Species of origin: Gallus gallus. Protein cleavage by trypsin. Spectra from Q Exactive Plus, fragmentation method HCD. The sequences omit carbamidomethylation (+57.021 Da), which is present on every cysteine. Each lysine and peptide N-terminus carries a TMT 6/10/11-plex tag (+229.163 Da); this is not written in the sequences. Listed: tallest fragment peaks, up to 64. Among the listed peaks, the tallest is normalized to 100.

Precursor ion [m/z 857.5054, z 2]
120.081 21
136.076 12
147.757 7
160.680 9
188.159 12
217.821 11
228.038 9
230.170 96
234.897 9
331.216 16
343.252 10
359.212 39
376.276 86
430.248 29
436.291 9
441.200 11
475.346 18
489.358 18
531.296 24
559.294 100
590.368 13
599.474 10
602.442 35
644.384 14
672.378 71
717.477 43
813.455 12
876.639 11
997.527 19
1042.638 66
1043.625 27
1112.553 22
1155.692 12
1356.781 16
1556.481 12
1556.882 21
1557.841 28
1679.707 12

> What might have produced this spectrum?
EAELPLDDLLK
Assignment confidence: confident, 99%

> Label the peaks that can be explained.
mz,ion
230.170,whole tag
331.216,a1
359.212,b1
376.276,y1
430.248,b2
441.200,internal-PLDD
489.358,y2
531.296,a3
559.294,b3
602.442,y3
644.384,a4
672.378,b4
717.477,y4
997.527,b7
1042.638,y7
1112.553,b8